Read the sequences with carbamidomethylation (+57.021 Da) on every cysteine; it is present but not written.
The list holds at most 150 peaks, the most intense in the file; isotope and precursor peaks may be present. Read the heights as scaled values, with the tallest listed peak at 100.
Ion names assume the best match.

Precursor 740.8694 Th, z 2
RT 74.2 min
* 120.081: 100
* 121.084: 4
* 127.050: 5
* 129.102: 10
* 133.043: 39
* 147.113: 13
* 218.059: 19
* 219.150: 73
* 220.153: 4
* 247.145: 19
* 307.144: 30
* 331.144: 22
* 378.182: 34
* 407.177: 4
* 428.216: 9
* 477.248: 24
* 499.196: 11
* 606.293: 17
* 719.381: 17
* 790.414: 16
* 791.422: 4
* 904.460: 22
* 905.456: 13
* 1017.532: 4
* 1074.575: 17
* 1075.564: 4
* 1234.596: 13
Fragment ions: y1 147.113 | y2 307.144 | y3 378.182 | y4 477.248 | y5 606.293 | y6 719.381 | y7 790.414 | y8 904.460 | y9 1017.532 | y10 1074.575 | y11 1234.596 | b2 247.145 | b3 407.177 | y1-H2O 129.102 | a2 219.150 | internal CG 218.059 | internal CGL 331.144 | internal NALE 428.216 | F immonium 120.081 | C(cam) immonium 133.043 | F immonium iso1 121.084 | a2 iso1 220.153 | y7 iso1 791.422 | y8 iso1 905.456
Candidate peptides: {"FVCGLNALEVACK": "99%"}
Modifications: only the fixed ones; Calculated monoisotopic mass: 1479.7214 Da; Precursor mass error: +1.9 ppm; Matched intensity: 97%; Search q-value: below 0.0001; Species: Toxoplasma gondii

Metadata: Organism of origin: Toxoplasma gondii RH. Proteins were cut into peptides with trypsin. Instrument of acquisition: Q Exactive.